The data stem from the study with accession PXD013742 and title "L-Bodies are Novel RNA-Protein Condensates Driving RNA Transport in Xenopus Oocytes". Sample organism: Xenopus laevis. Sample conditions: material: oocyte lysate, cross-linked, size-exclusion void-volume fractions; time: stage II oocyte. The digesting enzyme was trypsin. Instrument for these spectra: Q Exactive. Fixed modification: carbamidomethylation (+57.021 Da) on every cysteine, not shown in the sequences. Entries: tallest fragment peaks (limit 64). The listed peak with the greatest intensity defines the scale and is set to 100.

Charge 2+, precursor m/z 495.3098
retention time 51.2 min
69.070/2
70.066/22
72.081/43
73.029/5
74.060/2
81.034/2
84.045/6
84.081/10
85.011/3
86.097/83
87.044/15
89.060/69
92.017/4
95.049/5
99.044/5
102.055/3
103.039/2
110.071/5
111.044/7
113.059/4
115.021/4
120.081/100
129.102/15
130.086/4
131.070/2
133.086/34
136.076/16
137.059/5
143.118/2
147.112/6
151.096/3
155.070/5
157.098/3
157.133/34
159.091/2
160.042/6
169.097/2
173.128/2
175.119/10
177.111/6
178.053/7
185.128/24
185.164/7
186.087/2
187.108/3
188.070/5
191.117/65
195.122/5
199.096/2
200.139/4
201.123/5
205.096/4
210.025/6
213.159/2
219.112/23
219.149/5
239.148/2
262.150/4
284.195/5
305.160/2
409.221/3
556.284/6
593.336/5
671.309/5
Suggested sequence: AIVLASIFR - good
Intensity explained: 42%
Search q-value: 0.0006
Residues the ladder does not order: A1-I2, A5-F8
What each peak is:
* 120.08 = imm F
* 86.10 = imm L/I
* 72.08 = imm V
* 157.13 = a2
* 185.13 = b2
* 175.12 = y1
* 185.16 = internal-IV-28
* 284.20 = b3
* 593.34 = y5
* 201.12 = internal-SI
* 213.16 = internal-IV
* 173.13 = internal-SI-28
* 305.16 = y2-17